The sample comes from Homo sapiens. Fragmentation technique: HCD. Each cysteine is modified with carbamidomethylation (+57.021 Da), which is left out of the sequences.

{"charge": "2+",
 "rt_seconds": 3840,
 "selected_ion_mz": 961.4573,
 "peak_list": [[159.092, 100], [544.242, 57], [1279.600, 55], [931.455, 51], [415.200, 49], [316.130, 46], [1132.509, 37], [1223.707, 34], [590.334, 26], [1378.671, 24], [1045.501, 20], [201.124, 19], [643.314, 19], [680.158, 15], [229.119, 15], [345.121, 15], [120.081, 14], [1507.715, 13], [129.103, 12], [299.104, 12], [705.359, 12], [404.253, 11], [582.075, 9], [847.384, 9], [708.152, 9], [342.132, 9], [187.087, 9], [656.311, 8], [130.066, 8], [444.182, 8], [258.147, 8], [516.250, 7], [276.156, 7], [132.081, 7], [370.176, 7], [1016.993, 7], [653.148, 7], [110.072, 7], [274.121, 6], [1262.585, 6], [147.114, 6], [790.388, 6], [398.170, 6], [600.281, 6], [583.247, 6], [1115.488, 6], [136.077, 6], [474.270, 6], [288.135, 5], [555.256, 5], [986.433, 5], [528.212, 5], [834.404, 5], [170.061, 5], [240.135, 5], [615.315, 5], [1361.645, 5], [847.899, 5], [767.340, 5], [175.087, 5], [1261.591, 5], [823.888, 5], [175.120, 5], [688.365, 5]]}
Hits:
1. DLWEVFSNPEDWKEK | 0.99
Elemental formula: C89H124N20O28
Monoisotopic mass: 1920.8894 Da
Error: +5.5 ppm
Explained intensity: 69%
Bonds covered: 13 of 14
Protein: Procollagen-lysine,2-oxoglutarate 5-dioxygenase 1 (PLOD1, Q02809)
Species: Homo sapiens
Neutral mass: 1920.900 Da
Residues whose order the peaks leave open: D1-L2
Labelled peaks: imm. F = 120.081 | y1-18 = 129.103 | y1 = 147.114 | imm. W = 159.092 | a2 = 201.124 | b2 = 229.119 | y2-18 = 258.147 | y2 = 276.156 | int WE-28 = 288.135 | int WE = 316.130 | int PED = 342.132 | y3 = 404.253 | b3 = 415.200 | a4 = 516.250 | int PEDW = 528.212 | b4 = 544.242 | y4 = 590.334 | a5 = 615.315 | b5 = 643.314 | int PEDWK = 656.311 | y5 = 705.359 | b6 = 790.388 | b13(2+) = 823.888 | y6 = 834.404 | y7 = 931.455 | y8 = 1045.501 | y10-18 = 1261.591 | y10-17 = 1262.585 | y10 = 1279.600 | y11-17 = 1361.645 | y11 = 1378.671 | y12 = 1507.715